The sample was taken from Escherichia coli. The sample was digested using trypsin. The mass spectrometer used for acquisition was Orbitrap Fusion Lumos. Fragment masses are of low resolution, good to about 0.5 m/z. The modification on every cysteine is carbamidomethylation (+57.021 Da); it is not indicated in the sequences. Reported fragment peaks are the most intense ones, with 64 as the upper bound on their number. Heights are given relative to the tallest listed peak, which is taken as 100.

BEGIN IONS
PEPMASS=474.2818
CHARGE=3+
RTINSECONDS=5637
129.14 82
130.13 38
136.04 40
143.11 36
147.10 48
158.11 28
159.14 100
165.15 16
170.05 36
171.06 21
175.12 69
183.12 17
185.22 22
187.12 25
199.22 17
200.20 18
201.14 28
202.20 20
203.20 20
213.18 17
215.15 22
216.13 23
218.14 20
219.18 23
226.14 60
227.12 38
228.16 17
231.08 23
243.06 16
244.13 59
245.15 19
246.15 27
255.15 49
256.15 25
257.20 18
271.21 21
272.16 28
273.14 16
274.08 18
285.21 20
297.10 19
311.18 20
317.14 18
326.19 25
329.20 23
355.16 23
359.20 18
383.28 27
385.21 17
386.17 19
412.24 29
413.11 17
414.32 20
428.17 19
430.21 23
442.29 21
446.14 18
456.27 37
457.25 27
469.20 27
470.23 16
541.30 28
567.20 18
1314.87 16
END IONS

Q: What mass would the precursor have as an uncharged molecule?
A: Taking the proton mass 1.00728 off the m/z and then multiplying by 3 gives 1419.824 Da.

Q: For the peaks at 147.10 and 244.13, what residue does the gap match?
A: The gap amounts to 97.03; the matching residue is proline (P) at residue mass 97.05.

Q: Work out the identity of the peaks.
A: y1 +K = 147.10, y2 +P = 244.13, y4 +PQ = 469.20, b2 +SK = 216.13, b3 +L = 329.20, b3^2 = 165.15, b4 +I = 442.29, b5 +V = 541.30, b5^2 = 271.21, y1-18 = 129.14, y2-18 = 226.14, y3-17 = 355.16, immonium W = 159.14

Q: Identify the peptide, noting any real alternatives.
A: SKLIVPQWPQPK
Estimated confidence: 99%